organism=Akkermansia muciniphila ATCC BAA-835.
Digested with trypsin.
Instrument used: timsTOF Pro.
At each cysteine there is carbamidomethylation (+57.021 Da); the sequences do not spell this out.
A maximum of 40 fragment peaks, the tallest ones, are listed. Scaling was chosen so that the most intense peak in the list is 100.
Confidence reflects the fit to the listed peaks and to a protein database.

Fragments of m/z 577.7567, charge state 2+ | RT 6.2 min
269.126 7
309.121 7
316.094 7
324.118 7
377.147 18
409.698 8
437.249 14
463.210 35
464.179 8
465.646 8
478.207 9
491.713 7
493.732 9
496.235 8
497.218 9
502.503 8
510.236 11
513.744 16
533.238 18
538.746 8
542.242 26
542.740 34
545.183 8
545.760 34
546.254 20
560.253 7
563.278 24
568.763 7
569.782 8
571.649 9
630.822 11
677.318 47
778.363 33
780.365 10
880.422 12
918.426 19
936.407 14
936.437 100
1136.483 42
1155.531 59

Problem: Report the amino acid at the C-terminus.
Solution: It is arginine (R).

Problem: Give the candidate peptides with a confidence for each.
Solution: AM[+15.9949]GTTNVDSSR 0.99

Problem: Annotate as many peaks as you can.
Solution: y9 936.44, y6 677.32, precursor-CH4SO 2+ 545.76, y10 2+ iso1 542.74, y7 778.36, y10 2+ 542.24, y5 563.28, y5-NH3 546.25, y9-H2O 918.43, b4 377.15, y10-H2O 2+ 533.24, y10-CH4SO 2+ 510.24

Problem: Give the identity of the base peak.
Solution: It is y9 at m/z 936.437: the last 9 residues (GTTNVDSSR), charge 1+.

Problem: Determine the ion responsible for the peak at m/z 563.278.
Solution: The ion y5 accounts for m/z 563.278: the last 5 residues (VDSSR), charge 1+.

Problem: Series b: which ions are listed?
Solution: b4.